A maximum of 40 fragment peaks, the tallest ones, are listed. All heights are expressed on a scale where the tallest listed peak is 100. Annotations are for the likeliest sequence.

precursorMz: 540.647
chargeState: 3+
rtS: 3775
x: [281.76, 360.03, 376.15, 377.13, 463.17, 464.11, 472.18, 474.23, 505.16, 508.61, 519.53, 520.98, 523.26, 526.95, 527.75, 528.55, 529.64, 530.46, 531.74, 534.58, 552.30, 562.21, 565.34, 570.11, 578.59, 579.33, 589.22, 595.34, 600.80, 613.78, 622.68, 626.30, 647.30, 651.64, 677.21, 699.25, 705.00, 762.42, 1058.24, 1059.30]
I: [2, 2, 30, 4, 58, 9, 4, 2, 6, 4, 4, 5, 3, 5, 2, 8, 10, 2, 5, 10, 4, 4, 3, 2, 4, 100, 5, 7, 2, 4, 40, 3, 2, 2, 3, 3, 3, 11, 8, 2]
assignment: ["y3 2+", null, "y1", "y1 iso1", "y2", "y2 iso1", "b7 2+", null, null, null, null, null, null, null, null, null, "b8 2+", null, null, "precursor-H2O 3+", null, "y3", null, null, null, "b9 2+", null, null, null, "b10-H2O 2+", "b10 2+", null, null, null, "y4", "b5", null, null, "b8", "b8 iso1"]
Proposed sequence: (tmt)-VSLGLDEDVSK(tmt) (confident)
PTMs: a TMT 6/10/11-plex tag on the N-terminus and a TMT 6/10/11-plex tag on K11; Formula: C65[13C]8H124N14[15N]2O24; Theoretical neutral mass: 1618.9183 Da; Matched intensity: 75%; Backbone bonds with an ion: 5 of 10; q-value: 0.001; Protein match: 3-hydroxy-3-methylglutaryl-coenzyme A reductase (Hmgcr, Q01237); Protein's organism: Mus musculus; Observed mass: 1618.919 Da; Order not shown by the fragments: V1-L5, D6-E7

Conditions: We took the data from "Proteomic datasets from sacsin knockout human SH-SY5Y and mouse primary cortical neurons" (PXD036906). The specimen is from Mus musculus. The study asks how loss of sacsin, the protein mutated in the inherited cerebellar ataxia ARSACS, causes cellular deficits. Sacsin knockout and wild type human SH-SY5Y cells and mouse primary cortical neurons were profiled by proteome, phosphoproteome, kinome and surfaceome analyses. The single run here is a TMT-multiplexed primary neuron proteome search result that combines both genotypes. Proteins were proteolysed with trypsin. Ion dissociation was performed by CID. Fragments were measured at unit resolution, so match them within 0.5 m/z.